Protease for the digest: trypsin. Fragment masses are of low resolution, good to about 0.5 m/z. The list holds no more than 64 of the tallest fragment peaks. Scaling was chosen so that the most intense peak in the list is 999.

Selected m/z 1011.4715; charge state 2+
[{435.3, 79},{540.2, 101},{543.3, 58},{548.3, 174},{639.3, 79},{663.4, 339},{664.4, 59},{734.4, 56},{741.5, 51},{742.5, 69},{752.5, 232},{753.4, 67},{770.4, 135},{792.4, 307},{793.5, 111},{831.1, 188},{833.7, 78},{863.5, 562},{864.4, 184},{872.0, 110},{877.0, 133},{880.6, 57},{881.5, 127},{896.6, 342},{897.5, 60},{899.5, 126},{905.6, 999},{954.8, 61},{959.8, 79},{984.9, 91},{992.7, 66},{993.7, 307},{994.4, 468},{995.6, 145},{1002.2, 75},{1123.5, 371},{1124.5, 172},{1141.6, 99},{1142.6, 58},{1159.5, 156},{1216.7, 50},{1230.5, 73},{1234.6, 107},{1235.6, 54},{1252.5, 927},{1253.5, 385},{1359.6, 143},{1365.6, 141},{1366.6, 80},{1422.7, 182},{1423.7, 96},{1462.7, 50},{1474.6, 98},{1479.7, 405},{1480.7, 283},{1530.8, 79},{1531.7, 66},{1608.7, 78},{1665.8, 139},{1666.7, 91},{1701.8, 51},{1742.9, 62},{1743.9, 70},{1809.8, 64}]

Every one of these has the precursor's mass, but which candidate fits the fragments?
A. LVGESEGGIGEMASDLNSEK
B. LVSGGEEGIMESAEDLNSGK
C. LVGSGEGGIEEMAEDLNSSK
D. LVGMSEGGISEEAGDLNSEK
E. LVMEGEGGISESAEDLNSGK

Candidate C, LVGSGEGGIEEMAEDLNSSK.

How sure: confident, 99%
Interpreted peaks: 435.3 -> y4; 543.3 -> b6; 548.3 -> y5; 639.3 -> b8-H2O; 663.4 -> y6; 664.4 -> y6+i; 742.5 -> a9; 752.5 -> b9-H2O; 770.4 -> b9; 792.4 -> y7; 793.5 -> y7+i; 833.7 -> y16^2; 863.5 -> y8; 864.4 -> y8+i; 877.0 -> y17^2; 881.5 -> b10-H2O; 896.6 -> y18-H2O^2; 899.5 -> b10; 905.6 -> y18^2; 994.4 -> y9; 995.6 -> y9+i; 1123.5 -> y10; 1124.5 -> y10+i; 1141.6 -> b12-H2O; 1142.6 -> b12-H2O+i; 1159.5 -> b12; 1230.5 -> b13; 1234.6 -> y11-H2O; 1252.5 -> y11; 1253.5 -> y11+i; 1359.6 -> b14; 1365.6 -> y12; 1366.6 -> y12+i; 1422.7 -> y13; 1423.7 -> y13+i; 1462.7 -> y14-NH3; 1474.6 -> b15; 1479.7 -> y14; 1480.7 -> y14+i; 1608.7 -> y15; 1665.8 -> y16; 1666.7 -> y16+i; 1701.8 -> b17; 1809.8 -> y18